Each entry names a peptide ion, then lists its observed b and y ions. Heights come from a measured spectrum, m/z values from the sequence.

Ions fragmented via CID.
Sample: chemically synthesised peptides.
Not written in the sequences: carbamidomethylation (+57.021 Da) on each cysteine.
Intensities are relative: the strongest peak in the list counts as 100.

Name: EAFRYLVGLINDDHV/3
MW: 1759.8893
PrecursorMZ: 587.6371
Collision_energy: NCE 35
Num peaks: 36
201.087 2 b2
243.103 1 y4^2
255.145 2 y2
300.125 1 y5^2
334.164 1 b5^2
348.155 2 b3
356.667 19 y6^2
370.172 7 y3
390.706 7 b6^2
413.209 11 y7^2
440.240 22 b7^2
441.719 28 y8^2
468.751 7 b8^2
485.199 17 y4
491.254 13 y9^2
504.257 2 b4
525.293 63 b9^2
547.796 1 y10^2
599.242 100 y5
638.856 9 b11^2
667.320 1 b5
696.370 5 b12^2
707.378 1 y12^2
712.326 86 y6
753.883 1 b13^2
780.404 14 b6
816.431 1 y14^2
822.412 7 b14^2
825.410 9 y7
879.472 18 b7
882.432 43 y8
936.494 11 b8
981.500 7 y9
1049.578 18 b9
1094.584 1 y10
1162.662 1 b10

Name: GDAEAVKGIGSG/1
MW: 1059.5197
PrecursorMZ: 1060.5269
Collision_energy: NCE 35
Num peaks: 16
333.177 1 y4
373.135 1 b4
390.198 1 y5
444.173 7 b5
518.293 26 y6
543.241 34 b6
617.362 7 y7
671.336 9 b7
688.399 8 y8
728.357 24 b8
817.441 2 y9
841.441 100 b9
888.479 45 y10
898.463 20 b10
985.495 22 b11
1003.505 1 y11

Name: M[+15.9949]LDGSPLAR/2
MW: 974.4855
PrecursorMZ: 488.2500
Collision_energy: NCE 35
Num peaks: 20
175.119 2 y1
228.650 1 y4^2
246.156 8 y2
261.127 32 b2
272.166 1 y5^2
300.677 1 y6^2
358.190 2 y7^2
359.240 2 y3
376.154 19 b3
414.732 1 y8^2
433.175 7 b4
456.293 100 y4
520.207 12 b5
543.325 8 y5
600.346 42 y6
617.260 1 b6
715.373 100 y7
730.344 2 b7
801.381 2 b8
828.457 5 y8

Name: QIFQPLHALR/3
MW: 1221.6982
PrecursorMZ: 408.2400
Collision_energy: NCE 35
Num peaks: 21
175.119 1 y1
180.124 1 y3^2
242.150 2 b2
248.653 5 y4^2
288.203 1 y2
305.195 1 y5^2
353.722 100 y6^2
359.240 5 y3
389.218 3 b3
417.751 11 y7^2
432.740 1 b7^2
468.259 1 b8^2
491.285 33 y8^2
496.299 7 y4
517.277 1 b4
524.801 1 b9^2
547.827 1 y9^2
609.383 2 y5
614.330 1 b5
706.436 2 y6
727.414 1 b6

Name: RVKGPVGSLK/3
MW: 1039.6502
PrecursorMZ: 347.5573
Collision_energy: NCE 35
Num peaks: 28
147.113 33 y1
174.118 1 y3^2
192.640 3 b3^2
202.629 2 y4^2
221.150 5 b4^2
252.163 3 y5^2
256.177 23 b2
260.197 5 y2
269.677 42 b5^2
300.689 44 y6^2
319.211 30 b6^2
329.200 100 y7^2
347.229 2 y3
347.722 2 b7^2
384.272 71 b3
391.238 17 b8^2
393.248 4 y8^2
404.250 63 y4
441.293 21 b4
447.780 59 b9^2
503.319 29 y5
538.346 1 b5
600.372 5 y6
637.414 6 b6
657.393 8 y7
694.436 2 b7
781.468 1 b8
785.488 1 y8

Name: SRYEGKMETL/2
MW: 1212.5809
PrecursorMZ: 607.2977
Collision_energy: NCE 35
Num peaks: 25
233.150 24 y2
244.140 12 b2
297.138 1 b5^2
311.167 1 y5^2
339.678 1 y6^2
361.185 2 b6^2
362.192 14 y3
404.199 1 y7^2
407.204 10 b3
426.705 18 b7^2
485.731 6 y8^2
491.227 80 b8^2
493.233 8 y4
536.246 68 b4
541.750 100 b9^2
563.782 6 y9^2
593.268 18 b5
621.328 3 y5
678.349 24 y6
721.363 85 b6
807.392 4 y7
852.403 49 b7
970.455 11 y8
981.446 57 b8
1082.494 1 b9

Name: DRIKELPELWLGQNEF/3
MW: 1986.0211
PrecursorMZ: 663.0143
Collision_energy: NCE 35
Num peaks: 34
257.161 1 b4^2
272.135 1 b2
295.129 1 y2
321.682 1 b5^2
378.224 4 b6^2
385.219 1 b3
409.172 4 y3
426.751 1 b7^2
491.272 6 b8^2
513.314 1 b4
537.230 2 y4
547.814 7 b9^2
594.252 8 y5
640.854 39 b10^2
642.357 8 b5
697.396 40 b11^2
707.336 9 y6
725.906 8 b12^2
755.441 1 b6
789.936 44 b13^2
846.957 28 b14^2
852.494 1 b7
858.454 1 y14^2
893.415 3 y7
911.478 100 b15^2
936.504 1 y15^2
981.536 1 b8
1006.499 2 y8
1094.620 1 b9
1135.542 1 y9
1232.595 1 y10
1280.700 1 b10
1345.679 1 y11
1393.784 1 b11

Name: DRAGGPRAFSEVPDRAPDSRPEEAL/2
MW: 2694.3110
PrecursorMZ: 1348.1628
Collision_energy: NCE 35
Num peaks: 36
400.194 1 b4
457.215 1 b5
554.268 1 b6
558.277 1 y5
678.331 1 y12^2
710.369 1 b7
714.378 3 y6
728.352 1 b14^2
776.392 1 y14^2
781.406 1 b8
801.410 99 y7
806.403 1 b15^2
841.922 1 b16^2
884.429 1 y16^2
890.448 1 b17^2
916.437 1 y8
928.475 5 b9
947.961 2 b18^2
1013.490 4 y9
1015.507 2 b10
1069.528 3 b20^2
1071.532 1 y19^2
1084.527 7 y10
1118.054 1 b21^2
1144.549 5 b11
1148.569 2 y21^2
1177.080 1 y22^2
1182.576 12 b22^2
1212.599 5 y23^2
1240.628 66 y11
1243.618 4 b12
1247.097 7 b23^2
1282.615 57 b24^2
1290.649 100 y24^2
1340.671 1 b13
1355.655 1 y12

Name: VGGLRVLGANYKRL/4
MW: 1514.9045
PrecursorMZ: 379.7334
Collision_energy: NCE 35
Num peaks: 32
132.102 1 y1
157.097 1 b2
208.653 1 y3^2
214.119 1 b3
242.156 1 b5^2
288.203 1 y2
290.184 1 y4^2
291.690 1 b6^2
312.187 1 y8^3
327.203 1 b4
345.210 1 y9^3
347.206 1 y5^2
348.232 1 b7^2
382.724 1 y6^2
397.244 1 y10^3
410.244 1 b12^3
411.235 1 y7^2
412.261 1 b9^2
416.298 1 y3
453.945 24 y12^3
462.277 1 b13^3
467.777 1 y8^2
472.953 100 y13^3
483.304 1 b5
517.311 1 y9^2
579.361 1 y4
582.372 1 b6
595.362 1 y10^2
693.404 1 y5
752.478 1 b8
821.463 1 y7
937.558 1 b10

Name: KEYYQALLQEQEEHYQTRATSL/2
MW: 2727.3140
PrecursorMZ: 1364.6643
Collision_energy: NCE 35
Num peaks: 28
391.219 1 y4
421.208 3 b3
547.320 10 y5
584.271 6 b4
648.367 23 y6
712.330 10 b5
762.372 1 b12^2
776.426 40 y7
783.367 15 b6
796.371 1 y13^2
860.400 3 y14^2
895.423 4 b14^2
896.451 31 b7
916.942 1 y15^2
939.489 71 y8
973.484 4 y16^2
1009.535 40 b8
1040.984 2 b16^2
1076.548 100 y9
1091.508 1 b17^2
1137.594 27 b9
1205.077 4 b19^2
1205.591 82 y10
1236.095 9 y20^2
1266.636 22 b10
1299.117 3 b21^2
1300.617 46 y21^2
1334.634 38 y11

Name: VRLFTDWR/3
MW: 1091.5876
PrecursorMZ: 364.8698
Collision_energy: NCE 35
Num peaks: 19
175.119 9 y1
181.103 4 y2^2
185.134 1 b3^2
238.616 30 y3^2
256.177 12 b2
258.668 11 b4^2
289.140 53 y4^2
309.192 88 b5^2
361.198 27 y2
369.261 4 b3
419.216 4 y6^2
459.745 3 b7^2
476.225 100 y3
497.267 5 y7^2
516.329 45 b4
577.273 42 y4
617.377 11 b5
724.341 1 y5
732.404 2 b6

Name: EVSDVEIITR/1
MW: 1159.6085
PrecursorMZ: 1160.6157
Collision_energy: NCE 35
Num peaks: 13
389.251 2 y3
431.177 3 b4
502.335 26 y4
530.246 2 b5
631.377 3 y5
659.288 2 b6
730.446 100 y6
772.372 6 b7
845.473 4 y7
885.456 2 b8
932.505 2 y8
986.504 1 b9
1031.573 20 y9

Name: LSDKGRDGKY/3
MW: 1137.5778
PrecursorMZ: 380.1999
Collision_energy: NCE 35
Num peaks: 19
182.081 8 y1
201.123 6 b2
310.176 1 y2
316.150 4 b3
319.666 1 y5^2
329.188 2 b6^2
348.177 3 y6^2
367.198 6 y3
386.701 4 b7^2
412.225 37 y7^2
415.212 1 b8^2
444.245 1 b4
469.738 39 y8^2
479.259 40 b9^2
482.225 1 y4
513.254 100 y9^2
695.347 2 y6
772.395 1 b7
823.442 1 y7

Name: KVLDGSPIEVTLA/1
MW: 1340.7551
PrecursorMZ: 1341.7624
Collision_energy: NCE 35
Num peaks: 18
403.255 1 y4
456.282 3 b4
513.303 1 b5
532.298 1 y5
600.335 7 b6
645.382 1 y6
697.388 1 b7
742.435 6 y7
810.472 13 b8
829.467 1 y8
886.488 7 y9
939.515 21 b9
1001.515 1 y10
1038.583 53 b10
1114.599 2 y11
1139.631 29 b11
1213.667 2 y12
1252.715 100 b12